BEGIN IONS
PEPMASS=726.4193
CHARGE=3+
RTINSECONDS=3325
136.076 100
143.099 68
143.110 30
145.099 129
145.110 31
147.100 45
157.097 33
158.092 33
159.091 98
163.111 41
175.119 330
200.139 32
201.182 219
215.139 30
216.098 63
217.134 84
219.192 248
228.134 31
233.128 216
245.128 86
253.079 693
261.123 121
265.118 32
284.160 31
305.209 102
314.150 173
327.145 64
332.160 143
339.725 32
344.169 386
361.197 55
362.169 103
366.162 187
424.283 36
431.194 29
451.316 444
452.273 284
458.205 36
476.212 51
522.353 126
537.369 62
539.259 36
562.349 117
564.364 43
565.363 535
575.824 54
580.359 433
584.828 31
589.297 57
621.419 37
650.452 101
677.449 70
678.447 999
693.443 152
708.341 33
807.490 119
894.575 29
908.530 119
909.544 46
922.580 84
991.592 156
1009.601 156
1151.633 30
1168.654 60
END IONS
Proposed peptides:
1. (itraq8)-FLLPFSPYTNLEK(itraq8): 99%
PTMs: an iTRAQ 8-plex tag on the N-terminus and an iTRAQ 8-plex tag on K13; Precursor error: -1.5 ppm; Share of listed intensity explained: 58%; Backbone bonds with an ion: 8 of 12; Organism: Penaeus vannamei; Observed mass: 2176.236 Da
Annotation:
451.316 y1
580.359 y2
693.443 y3
807.490 y4
908.530 y5
1168.654 y7
584.828 y7²⁺
565.363 b2
678.447 b3
1009.601 b6
562.349 y2-H2O
575.824 y7-H2O²⁺
991.592 b6-H2O
424.283 a1
537.369 a2
650.452 a3
200.139 int NL-CO
216.098 int TN
217.134 int PF-CO
228.134 int NL
233.128 int PY-CO
245.128 int PF
261.123 int PY
265.118 int YT
314.150 int PFS-H2O
332.160 int PFS
362.169 int PYT
476.212 int PYTN
589.297 int PYTNL
136.076 immonium Y
305.209 intact tag

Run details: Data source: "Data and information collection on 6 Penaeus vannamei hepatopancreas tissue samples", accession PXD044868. Material from Penaeus vannamei was analysed. Conditions of this sample: material: hepatopancreas; treatment: white spot syndrome virus infection; time: 12 h post infection. Proteolytic enzyme: trypsin. Acquisition was done on Q Exactive HF.